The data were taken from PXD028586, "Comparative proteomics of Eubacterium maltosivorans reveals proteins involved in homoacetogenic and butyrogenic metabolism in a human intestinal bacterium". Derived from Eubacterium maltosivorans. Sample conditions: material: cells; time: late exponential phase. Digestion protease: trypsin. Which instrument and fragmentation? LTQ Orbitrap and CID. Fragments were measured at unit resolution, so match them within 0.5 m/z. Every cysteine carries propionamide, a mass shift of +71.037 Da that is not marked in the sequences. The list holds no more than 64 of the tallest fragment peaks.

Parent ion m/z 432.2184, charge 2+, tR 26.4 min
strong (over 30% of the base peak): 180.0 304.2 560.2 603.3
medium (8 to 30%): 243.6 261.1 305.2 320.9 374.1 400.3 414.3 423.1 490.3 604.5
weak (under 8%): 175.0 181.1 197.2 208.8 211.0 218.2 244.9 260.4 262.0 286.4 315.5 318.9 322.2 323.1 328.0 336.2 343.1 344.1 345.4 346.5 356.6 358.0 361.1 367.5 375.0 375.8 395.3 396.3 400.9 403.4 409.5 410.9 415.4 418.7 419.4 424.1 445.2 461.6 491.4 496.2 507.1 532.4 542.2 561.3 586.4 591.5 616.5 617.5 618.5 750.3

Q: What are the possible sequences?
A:
  LM[+15.9949]IADER [firm, 99%]

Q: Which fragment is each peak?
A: 175.0 = y1, 304.2 = y2, 490.3 = y4, 603.3 = y5, 750.3 = y6, 261.1 = b2, 374.1 = b3, 445.2 = b4, 560.2 = b5, 542.2 = b5-H2O, 423.1 = precursor-H2O 2+, 375.0 = b3 M+1, 491.4 = y4 M+1, 561.3 = b5 M+1, 604.5 = y5 M+1